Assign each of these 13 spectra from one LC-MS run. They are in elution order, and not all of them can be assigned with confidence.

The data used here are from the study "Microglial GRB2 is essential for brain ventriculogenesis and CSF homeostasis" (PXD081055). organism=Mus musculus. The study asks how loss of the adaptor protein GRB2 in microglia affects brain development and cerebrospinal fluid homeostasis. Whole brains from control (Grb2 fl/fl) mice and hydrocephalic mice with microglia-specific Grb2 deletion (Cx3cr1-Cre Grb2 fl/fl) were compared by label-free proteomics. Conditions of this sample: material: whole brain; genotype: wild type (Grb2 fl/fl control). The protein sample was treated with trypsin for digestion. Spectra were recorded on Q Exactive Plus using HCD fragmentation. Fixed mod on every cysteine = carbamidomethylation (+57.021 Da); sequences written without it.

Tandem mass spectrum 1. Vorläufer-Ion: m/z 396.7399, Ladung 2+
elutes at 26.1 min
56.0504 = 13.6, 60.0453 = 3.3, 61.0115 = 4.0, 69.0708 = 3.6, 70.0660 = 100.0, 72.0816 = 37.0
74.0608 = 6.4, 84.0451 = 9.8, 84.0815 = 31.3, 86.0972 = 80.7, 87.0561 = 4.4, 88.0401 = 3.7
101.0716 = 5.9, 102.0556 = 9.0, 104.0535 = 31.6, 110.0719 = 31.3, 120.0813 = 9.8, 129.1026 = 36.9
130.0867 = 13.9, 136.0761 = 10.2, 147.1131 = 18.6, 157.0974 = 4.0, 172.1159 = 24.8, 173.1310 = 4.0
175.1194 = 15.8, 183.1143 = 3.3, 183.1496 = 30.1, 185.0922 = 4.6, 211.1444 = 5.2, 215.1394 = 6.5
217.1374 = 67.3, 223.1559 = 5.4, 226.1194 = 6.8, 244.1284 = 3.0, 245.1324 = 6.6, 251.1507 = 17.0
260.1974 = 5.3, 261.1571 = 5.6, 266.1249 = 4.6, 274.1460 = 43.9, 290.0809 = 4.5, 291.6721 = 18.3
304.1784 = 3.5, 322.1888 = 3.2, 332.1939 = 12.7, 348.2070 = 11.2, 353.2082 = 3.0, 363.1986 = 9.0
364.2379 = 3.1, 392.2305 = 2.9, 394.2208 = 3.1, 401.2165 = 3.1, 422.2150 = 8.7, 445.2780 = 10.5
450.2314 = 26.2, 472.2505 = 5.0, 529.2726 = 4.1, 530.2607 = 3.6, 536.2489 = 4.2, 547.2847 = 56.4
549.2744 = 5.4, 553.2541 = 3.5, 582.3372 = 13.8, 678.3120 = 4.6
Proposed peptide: PLHLANK
Confidence: 60%
What each peak is:
- 70.07: imm. P
- 84.08: imm. K-NH3
- 86.10: imm. L/I
- 87.06: imm. N
- 110.07: imm. H
- 129.10: y1-H2O
- 130.09: y1-NH3
- 147.11: y1
- 183.15: a2
- 211.14: b2
- 244.13: y2-NH3
- 261.16: y2
- 291.67: y5++
- 322.19: int HLA
- 332.19: y3
- 348.21: b3
- 364.24: int LHL
- 445.28: y4
- 582.34: y5

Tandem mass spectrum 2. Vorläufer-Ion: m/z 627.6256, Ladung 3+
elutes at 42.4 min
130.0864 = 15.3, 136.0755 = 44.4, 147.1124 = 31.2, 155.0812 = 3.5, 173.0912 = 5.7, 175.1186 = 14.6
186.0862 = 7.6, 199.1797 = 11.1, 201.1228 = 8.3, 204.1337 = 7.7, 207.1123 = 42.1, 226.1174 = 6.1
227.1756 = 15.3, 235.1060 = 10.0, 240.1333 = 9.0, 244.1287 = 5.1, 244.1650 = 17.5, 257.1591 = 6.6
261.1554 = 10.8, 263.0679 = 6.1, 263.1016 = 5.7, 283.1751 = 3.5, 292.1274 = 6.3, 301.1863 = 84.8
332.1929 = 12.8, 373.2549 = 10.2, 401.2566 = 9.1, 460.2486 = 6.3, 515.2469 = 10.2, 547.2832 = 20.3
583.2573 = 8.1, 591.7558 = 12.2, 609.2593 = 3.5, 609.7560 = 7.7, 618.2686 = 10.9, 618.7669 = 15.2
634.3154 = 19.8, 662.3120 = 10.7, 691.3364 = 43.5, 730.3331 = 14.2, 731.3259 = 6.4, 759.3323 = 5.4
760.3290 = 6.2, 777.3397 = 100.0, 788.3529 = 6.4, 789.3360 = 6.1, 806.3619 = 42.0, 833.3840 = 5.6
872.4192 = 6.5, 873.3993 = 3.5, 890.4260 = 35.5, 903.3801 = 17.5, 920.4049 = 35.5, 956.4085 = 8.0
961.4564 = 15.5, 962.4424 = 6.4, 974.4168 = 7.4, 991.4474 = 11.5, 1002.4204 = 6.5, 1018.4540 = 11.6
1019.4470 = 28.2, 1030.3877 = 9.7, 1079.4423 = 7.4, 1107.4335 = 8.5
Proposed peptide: KQEEFDIANN(deam)GSSQANK
Confidence: 99%
Molecular formula: C77H121N23O32 | Mass error: +0.1 ppm | Cleavages seen: 14 of 16 | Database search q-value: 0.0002
What each peak is:
- 130.09: y1-NH3
- 147.11: y1
- 186.09: int AN
- 235.11: int FD-CO
- 240.13: b2-NH3
- 244.13: y2-NH3
- 257.16: b2
- 261.16: y2
- 263.10: int FD
- 332.19: y3
- 460.25: y4
- 515.25: b4
- 547.28: y5
- 634.32: y6
- 662.31: b5
- 691.34: y7
- 759.33: b6-H2O
- 777.34: b6
- 788.35: y8-H2O
- 789.34: y8-NH3
- 806.36: y8
- 872.42: b7-H2O
- 873.40: b7-NH3
- 890.43: b7
- 903.38: y9-NH3
- 920.40: y9
- 961.46: b8
- 974.42: y10-NH3
- 991.45: y10

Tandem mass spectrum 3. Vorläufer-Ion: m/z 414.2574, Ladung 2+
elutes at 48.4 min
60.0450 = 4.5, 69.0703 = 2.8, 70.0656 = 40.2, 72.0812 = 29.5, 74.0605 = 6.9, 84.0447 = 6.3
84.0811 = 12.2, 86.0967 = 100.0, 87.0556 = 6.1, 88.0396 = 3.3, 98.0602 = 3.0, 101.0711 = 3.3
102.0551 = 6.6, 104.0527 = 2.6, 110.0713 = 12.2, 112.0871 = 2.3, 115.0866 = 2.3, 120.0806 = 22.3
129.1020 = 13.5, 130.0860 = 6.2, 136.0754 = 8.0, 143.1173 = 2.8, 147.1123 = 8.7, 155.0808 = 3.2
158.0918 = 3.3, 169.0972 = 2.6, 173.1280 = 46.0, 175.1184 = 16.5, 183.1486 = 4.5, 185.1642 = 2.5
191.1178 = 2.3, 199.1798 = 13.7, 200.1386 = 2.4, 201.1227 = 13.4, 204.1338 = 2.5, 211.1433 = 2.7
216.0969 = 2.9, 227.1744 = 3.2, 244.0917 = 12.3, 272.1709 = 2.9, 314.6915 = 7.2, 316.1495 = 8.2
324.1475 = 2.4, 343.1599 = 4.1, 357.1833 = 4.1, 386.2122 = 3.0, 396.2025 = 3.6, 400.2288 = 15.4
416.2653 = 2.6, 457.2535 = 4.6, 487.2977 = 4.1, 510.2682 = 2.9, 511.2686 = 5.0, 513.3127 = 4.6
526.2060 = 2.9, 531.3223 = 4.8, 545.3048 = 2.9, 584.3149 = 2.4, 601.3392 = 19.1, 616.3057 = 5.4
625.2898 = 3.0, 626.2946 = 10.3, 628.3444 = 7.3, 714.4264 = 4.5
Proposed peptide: ILNGAALR
Confidence: 70%
What each peak is:
- 86.10: imm. L/I
- 87.06: imm. N
- 112.09: imm. R-NH3
- 158.09: y1-NH3
- 175.12: y1
- 199.18: a2
- 227.17: b2
- 487.30: y5
- 584.31: y6-NH3
- 601.34: y6
- 714.43: y7

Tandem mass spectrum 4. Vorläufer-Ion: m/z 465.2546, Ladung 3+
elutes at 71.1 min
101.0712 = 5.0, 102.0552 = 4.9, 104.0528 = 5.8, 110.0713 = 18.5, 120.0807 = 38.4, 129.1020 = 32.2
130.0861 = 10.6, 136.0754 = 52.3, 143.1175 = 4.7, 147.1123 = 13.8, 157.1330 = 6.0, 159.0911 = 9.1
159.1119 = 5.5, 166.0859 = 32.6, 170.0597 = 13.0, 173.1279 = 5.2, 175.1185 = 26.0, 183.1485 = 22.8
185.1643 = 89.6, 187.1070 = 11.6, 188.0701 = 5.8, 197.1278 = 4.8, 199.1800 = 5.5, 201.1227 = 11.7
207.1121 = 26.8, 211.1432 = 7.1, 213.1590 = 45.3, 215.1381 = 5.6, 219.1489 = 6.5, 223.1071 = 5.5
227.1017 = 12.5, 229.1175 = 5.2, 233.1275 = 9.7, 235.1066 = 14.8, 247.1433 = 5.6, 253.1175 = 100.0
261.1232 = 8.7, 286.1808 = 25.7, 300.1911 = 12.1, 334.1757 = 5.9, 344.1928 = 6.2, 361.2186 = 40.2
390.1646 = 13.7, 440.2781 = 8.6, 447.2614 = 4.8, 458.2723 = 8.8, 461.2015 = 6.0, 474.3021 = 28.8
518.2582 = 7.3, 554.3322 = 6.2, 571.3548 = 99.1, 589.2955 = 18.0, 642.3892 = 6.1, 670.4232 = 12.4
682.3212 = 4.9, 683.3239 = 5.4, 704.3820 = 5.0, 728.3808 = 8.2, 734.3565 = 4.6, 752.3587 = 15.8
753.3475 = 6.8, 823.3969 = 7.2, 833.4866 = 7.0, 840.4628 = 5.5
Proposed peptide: SFKPEYAPISVR
Confidence: 99%
Molecular formula: C65H100N16O18 | Mass error: +1.3 ppm | Cleavages seen: 7 of 11 | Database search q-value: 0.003 | Organism: Mus musculus
What each peak is:
- 102.06: imm. E
- 120.08: imm. F
- 136.08: imm. Y
- 175.12: y1
- 207.11: a2
- 235.11: b2
- 286.18: y5++
- 300.19: int ISV
- 344.19: y3-NH3
- 361.22: y3
- 390.16: int PEY
- 461.20: int PEYA
- 474.30: y4
- 518.26: int KPEY
- 554.33: y5-NH3
- 571.35: y5
- 589.30: b5
- 642.39: y6
- 752.36: b6
- 823.40: b7

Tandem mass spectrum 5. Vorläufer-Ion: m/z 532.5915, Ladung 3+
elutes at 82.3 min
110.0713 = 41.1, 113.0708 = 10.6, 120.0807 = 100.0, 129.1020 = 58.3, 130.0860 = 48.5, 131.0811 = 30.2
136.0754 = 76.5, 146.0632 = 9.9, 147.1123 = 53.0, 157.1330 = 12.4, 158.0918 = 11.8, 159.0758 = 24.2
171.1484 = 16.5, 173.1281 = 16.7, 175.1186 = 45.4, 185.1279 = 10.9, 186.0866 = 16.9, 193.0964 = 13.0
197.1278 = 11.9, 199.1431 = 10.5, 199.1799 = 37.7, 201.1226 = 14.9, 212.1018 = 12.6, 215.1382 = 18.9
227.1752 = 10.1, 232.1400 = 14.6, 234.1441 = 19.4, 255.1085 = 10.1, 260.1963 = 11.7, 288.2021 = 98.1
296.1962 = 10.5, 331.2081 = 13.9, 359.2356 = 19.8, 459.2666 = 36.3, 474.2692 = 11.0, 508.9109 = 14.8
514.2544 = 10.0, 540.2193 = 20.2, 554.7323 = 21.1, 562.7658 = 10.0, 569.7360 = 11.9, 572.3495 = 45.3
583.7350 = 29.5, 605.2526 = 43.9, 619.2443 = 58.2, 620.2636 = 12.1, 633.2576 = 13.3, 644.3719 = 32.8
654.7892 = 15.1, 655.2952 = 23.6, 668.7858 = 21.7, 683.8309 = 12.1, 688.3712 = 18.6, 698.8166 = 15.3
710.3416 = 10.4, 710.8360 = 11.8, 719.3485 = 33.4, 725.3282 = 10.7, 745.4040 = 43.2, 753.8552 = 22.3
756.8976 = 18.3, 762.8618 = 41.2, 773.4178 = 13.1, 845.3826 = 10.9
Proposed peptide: ASAELALGENNEVLK + a calcium ion in place of two protons (+37.947 Da) (site open)
Confidence: 40%
What each peak is:
- 129.10: y1-H2O
- 130.09: y1-NH3
- 131.08: a2
- 147.11: y1
- 159.08: b2
- 212.10: b3-H2O
- 260.20: y2
- 508.91: y14+++
- 562.77: y10++
- 683.83: y12++
- 710.34: y13-H2O++
- 710.84: y13-NH3++
- 719.35: y13++
- 753.86: y14-H2O++
- 762.86: y14++

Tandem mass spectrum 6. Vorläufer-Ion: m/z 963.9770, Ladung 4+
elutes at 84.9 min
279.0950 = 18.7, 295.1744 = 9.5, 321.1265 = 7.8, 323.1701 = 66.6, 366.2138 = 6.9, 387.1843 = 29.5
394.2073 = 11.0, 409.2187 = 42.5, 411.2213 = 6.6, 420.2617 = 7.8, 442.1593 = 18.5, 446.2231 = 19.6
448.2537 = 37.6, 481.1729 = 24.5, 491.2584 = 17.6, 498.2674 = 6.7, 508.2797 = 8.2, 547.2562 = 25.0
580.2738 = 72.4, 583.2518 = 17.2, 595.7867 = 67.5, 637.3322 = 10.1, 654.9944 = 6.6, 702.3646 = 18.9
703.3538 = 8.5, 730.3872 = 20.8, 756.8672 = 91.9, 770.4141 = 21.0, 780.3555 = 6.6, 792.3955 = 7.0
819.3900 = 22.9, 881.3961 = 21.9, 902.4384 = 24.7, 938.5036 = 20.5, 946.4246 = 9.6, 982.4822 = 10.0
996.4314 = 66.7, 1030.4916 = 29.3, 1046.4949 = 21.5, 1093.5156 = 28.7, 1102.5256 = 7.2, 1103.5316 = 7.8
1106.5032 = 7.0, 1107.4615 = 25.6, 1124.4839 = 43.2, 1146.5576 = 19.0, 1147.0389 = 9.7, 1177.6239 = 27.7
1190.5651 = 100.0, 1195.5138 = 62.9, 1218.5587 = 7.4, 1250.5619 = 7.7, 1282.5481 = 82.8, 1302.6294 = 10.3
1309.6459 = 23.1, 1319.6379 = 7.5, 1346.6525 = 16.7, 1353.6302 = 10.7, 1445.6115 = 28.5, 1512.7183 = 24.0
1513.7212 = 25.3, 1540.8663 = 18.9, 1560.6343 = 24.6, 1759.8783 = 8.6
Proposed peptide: unidentified

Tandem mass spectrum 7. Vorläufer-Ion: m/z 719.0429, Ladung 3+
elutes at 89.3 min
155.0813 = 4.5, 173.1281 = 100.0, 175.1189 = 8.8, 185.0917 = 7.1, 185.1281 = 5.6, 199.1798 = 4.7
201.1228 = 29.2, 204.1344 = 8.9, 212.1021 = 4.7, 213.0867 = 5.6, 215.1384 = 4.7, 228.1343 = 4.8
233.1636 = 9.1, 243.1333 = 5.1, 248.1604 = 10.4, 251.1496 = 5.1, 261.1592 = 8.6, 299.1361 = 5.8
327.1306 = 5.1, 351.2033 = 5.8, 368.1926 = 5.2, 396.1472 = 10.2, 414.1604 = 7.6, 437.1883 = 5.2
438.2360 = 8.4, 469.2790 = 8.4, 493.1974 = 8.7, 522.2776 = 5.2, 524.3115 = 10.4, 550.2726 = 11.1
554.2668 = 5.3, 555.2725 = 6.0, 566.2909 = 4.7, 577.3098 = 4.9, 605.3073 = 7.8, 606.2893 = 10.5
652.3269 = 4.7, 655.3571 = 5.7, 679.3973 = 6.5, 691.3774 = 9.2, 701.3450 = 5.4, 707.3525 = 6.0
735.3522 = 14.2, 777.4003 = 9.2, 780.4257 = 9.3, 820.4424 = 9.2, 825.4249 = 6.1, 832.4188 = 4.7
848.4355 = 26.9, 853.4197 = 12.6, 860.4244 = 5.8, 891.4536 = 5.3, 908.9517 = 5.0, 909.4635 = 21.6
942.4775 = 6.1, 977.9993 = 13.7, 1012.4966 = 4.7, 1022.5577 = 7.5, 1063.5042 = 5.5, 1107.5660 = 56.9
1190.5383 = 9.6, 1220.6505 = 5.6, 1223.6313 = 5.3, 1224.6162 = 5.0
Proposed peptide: SIAGGIGNQHIPGDNSIYITK
Confidence: 90%
Molecular formula: C94H151N27O31 | Mass error: -0.0 ppm | Cleavages seen: 6 of 20 | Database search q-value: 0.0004 | Organism: Mus musculus
What each peak is:
- 173.13: a2
- 201.12: b2
- 228.13: int GGI
- 248.16: y2
- 368.19: b5-H2O
- 437.19: int GNQH
- 524.31: y4
- 707.35: b15-H2O++
- 942.48: y18++
- 978.00: y19++
- 1107.57: y10
- 1220.65: y11

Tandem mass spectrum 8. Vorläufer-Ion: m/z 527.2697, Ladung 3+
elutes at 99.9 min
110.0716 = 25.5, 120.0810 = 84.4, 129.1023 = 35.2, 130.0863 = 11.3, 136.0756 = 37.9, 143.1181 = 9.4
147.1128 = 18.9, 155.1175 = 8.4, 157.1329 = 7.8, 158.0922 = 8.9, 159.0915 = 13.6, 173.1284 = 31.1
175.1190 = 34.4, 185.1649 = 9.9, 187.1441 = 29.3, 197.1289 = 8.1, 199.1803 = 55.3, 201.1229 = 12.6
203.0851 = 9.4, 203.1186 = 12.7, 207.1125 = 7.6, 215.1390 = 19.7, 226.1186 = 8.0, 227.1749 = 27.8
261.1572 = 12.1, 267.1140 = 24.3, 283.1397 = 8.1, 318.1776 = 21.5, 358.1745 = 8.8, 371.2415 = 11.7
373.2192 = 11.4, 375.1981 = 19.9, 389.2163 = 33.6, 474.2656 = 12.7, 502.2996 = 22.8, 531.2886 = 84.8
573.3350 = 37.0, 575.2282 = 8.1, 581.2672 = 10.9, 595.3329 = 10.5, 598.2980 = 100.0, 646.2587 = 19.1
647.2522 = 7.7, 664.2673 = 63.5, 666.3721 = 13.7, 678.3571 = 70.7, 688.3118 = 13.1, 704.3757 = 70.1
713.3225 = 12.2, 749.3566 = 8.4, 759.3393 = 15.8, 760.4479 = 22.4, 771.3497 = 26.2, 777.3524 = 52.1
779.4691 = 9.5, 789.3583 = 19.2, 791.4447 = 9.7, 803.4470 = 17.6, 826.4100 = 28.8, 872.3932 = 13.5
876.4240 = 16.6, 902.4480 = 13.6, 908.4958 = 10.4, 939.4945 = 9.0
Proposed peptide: EHGPENIVMAIAGNK
Confidence: 99%
Molecular formula: C67H110N20O22S | Mass error: +3.1 ppm | Cleavages seen: 10 of 14 | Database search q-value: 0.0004 | Organism: Mus musculus
What each peak is:
- 110.07: imm. H
- 129.10: y1-H2O
- 130.09: y1-NH3
- 147.11: y1
- 261.16: y2
- 267.11: b2
- 318.18: y3
- 389.22: y4
- 502.30: y5
- 573.34: y6
- 646.26: b6-H2O
- 647.25: b6-NH3
- 664.27: b6
- 704.38: y7
- 749.36: a7
- 759.34: b7-H2O
- 777.35: b7
- 803.45: y8
- 876.42: b8
Apparently also in the isolation window: KEDDSLTIFGVAER, charge 3, m/z 527.27; its peaks: y1 175.12, y3 375.20, y4 474.27, y5 531.29, b5 575.23, y6 678.36, b6 688.31, b7 789.36, y7 791.44, b8 902.45

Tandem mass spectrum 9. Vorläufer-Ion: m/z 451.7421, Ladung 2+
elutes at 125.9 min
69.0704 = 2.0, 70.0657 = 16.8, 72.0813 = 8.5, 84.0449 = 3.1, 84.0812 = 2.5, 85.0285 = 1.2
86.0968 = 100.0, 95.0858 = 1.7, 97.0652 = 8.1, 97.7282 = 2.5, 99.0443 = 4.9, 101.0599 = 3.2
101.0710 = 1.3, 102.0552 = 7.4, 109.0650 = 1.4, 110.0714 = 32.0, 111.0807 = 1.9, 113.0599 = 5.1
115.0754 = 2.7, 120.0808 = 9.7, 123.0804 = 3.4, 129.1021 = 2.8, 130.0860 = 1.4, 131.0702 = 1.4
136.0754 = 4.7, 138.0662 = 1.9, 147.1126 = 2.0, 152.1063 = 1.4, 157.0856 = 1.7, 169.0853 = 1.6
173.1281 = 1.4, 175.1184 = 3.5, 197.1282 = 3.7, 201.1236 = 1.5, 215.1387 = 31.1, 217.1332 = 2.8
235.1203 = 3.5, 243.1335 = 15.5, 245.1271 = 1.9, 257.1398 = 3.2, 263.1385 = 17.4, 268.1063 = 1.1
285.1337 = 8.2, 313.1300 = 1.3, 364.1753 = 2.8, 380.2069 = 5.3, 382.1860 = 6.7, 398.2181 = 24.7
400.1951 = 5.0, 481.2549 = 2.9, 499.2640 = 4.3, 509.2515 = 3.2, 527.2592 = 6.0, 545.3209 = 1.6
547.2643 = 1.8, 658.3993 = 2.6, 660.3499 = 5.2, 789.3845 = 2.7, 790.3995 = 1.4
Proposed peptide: LELFHPF
Confidence: 80%
What each peak is:
- 70.07: imm. P
- 84.04: imm. E-H2O
- 86.10: imm. L/I
- 102.06: imm. E
- 110.07: imm. H
- 120.08: imm. F
- 215.14: a2
- 235.12: int HP
- 243.13: b2
- 245.13: y2-H2O
- 257.14: int FH-CO
- 263.14: y2
- 285.13: int FH
- 382.19: y3-H2O
- 398.22: int LFH
- 400.20: y3
- 527.26: int ELFH
- 547.26: y4
- 660.35: y5
- 789.38: y6

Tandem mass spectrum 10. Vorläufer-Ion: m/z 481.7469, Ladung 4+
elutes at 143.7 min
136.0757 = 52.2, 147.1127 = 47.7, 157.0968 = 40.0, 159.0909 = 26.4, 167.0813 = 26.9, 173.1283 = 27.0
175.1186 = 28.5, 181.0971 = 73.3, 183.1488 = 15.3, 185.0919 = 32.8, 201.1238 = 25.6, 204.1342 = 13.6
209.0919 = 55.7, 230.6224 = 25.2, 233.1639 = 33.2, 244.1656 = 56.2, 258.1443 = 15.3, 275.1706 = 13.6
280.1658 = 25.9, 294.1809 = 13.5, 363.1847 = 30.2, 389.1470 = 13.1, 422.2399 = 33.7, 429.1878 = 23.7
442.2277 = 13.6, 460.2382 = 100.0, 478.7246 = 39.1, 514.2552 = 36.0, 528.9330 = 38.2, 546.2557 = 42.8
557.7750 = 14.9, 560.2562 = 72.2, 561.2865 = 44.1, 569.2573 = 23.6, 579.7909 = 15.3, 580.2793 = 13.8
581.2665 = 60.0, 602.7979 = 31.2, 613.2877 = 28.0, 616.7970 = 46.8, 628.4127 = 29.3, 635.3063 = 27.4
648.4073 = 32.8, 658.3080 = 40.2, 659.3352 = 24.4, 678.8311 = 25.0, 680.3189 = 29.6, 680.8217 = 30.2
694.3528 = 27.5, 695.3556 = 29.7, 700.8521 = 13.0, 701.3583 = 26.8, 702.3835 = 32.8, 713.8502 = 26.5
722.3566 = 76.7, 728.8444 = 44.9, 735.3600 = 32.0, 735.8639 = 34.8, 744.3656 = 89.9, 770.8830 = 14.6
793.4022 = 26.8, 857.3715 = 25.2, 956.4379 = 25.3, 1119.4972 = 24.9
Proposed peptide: EPLPSLEAVYLITPSEK with a calcium ion in place of two protons (+37.947 Da) (unlocalised)
Confidence: 40%
What each peak is:
- 136.08: imm. Y
- 147.11: y1
- 209.09: b2-H2O
- 230.62: y4++
- 258.14: y2-H2O
- 363.18: y3
- 442.23: y4-H2O
- 460.24: y4
- 561.29: y5
- 635.31: y11-H2O++
- 700.85: y12++
- 735.36: y13-H2O++
- 735.86: y13-H2O++ iso1
- 744.37: y13++
- 857.37: b8-H2O
- 956.44: b9-H2O
- 1119.50: b10-H2O

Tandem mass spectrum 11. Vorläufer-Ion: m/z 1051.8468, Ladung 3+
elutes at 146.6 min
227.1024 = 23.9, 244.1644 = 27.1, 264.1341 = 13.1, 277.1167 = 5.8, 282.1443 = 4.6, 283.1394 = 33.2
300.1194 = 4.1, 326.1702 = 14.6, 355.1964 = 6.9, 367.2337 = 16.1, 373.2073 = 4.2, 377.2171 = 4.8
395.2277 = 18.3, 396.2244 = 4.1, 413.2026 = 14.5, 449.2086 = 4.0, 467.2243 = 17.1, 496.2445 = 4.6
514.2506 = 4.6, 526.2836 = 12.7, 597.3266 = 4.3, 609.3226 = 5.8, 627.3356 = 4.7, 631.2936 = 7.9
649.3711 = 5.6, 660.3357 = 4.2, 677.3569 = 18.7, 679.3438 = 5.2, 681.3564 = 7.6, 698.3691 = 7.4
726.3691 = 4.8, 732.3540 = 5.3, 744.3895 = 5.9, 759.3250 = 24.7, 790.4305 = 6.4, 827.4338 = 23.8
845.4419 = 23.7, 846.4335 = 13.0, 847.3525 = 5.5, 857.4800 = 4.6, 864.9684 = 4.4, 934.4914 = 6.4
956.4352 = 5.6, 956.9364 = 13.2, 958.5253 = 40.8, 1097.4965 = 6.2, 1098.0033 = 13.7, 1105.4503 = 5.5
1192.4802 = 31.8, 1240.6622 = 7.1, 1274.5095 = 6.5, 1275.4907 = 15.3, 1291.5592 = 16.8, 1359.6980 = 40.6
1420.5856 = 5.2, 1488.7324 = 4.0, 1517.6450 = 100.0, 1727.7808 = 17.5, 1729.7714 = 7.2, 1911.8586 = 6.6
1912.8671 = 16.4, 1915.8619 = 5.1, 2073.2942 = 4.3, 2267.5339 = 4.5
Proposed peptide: TPDSLIAFIPGQPSPIPEVSEESEEEEPK with an M+2 precursor
Confidence: 99%
Molecular formula: C139H215N31O52 | Cleavages seen: 16 of 28 | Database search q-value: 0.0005 | Organism: Mus musculus
What each peak is:
- 227.10: int PE
- 244.16: y2
- 264.13: int PSP-H2O
- 282.14: int PSP
- 283.14: int PGQ
- 300.12: int PDS
- 326.17: int PEV
- 355.20: y3-H2O
- 373.21: y3
- 395.23: int PSPI
- 396.22: int IPGQ
- 413.20: int PDSL
- 467.22: int PGQPS
- 496.24: b5-H2O
- 514.25: b5
- 526.28: int PDSLI
- 597.33: int PDSLIA
- 609.32: b6-H2O
- 627.34: b6
- 631.29: y5
- 698.37: b7
- 759.33: y13++
- 827.43: b8-H2O
- 845.44: b8
- 847.35: y7
- 956.44: y17++
- 956.94: y17++ iso1
- 958.53: b9
- 1097.50: y20++
- 1098.00: y20++ iso1
- 1105.45: y9
- 1192.48: y10
- 1240.66: b12
- 1274.51: y11-NH3
- 1291.56: y11
- 1420.59: y12
- 1517.65: y13
- 1727.78: y15
- 1911.86: y17
- 1912.87: y17 iso1

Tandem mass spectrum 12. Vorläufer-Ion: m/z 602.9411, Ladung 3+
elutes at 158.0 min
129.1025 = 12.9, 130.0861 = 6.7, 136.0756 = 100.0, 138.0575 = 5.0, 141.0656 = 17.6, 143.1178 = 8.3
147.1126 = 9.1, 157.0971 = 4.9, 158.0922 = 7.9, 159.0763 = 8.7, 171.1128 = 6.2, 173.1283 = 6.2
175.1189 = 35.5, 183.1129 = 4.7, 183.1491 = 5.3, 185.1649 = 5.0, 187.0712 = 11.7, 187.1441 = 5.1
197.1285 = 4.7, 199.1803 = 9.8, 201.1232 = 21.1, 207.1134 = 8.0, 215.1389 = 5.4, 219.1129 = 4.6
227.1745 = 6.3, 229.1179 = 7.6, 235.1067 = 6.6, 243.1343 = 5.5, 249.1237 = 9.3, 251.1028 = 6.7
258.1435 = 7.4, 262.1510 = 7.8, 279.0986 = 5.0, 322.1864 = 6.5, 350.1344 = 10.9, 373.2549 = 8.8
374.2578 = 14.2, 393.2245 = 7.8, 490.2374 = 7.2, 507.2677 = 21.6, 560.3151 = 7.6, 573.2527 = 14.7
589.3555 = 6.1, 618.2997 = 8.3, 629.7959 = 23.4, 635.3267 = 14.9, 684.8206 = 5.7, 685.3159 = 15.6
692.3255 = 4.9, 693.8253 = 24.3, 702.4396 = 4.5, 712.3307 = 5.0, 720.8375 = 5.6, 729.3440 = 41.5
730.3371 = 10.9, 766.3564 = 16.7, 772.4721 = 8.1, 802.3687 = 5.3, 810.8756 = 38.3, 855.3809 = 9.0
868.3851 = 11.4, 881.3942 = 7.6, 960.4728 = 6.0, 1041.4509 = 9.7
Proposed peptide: ADYAQLLEDMQNAFR plus a sodium ion in place of a proton (+21.982 Da), site not determined
Confidence: 90%
Organism: Mus musculus
What each peak is:
- 136.08: imm. Y
- 158.09: y1-NH3
- 159.08: a2
- 175.12: y1
- 187.07: b2
- 199.18: int LL-CO
- 207.11: int YA-CO
- 219.11: int AF
- 227.17: int LL
- 235.11: int YA
- 251.10: int DY-CO
- 279.10: int DY
- 322.19: y2
- 350.13: b3
- 393.22: y3
- 490.24: y4-NH3
- 507.27: y4
- 573.25: y9++
- 618.30: y5-NH3
- 629.80: y10++
- 635.33: y5
- 684.82: y11-H2O++
- 685.32: y11-NH3++
- 693.83: y11++
- 720.84: y12-NH3++
- 729.34: y12++
- 802.37: y13-NH3++
- 810.88: y13++
- 868.39: y14++
- 881.39: y7
- 1041.45: b9

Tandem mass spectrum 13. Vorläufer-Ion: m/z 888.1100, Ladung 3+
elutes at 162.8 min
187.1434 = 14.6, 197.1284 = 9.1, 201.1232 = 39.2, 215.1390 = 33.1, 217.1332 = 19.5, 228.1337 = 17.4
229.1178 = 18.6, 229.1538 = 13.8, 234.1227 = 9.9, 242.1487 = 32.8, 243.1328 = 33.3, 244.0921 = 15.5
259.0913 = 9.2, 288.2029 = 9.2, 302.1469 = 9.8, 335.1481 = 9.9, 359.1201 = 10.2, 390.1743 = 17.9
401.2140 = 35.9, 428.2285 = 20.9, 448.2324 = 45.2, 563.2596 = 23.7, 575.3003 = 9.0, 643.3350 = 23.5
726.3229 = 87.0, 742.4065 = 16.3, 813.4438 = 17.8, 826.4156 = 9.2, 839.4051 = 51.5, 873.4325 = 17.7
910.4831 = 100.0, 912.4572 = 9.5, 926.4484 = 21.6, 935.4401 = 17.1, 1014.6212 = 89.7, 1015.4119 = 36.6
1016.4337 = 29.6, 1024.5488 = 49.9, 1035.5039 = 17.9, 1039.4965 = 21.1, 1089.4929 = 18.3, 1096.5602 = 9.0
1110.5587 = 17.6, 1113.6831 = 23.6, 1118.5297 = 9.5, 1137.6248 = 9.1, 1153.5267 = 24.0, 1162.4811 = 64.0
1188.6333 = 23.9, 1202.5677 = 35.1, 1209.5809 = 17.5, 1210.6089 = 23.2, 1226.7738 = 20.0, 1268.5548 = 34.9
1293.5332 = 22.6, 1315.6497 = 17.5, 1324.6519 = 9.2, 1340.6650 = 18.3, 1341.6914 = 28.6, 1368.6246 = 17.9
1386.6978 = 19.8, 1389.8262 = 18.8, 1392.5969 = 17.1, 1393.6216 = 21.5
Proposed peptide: QLWFPSNYVEEMINPAVLEPER with an M+1 precursor
Confidence: 98%
Molecular formula: C122H181N29O36S | Cleavages seen: 12 of 21 | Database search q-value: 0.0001 | Organism: Mus musculus
What each peak is:
- 242.15: b2
- 401.21: y3
- 428.23: b3
- 575.30: b4
- 643.34: y5
- 742.41: y6
- 813.44: y7
- 873.43: b7
- 910.48: y8
- 1024.55: y9
- 1035.50: y18-NH3++
- 1118.53: b9-NH3
- 1137.62: y10
- 1393.62: b11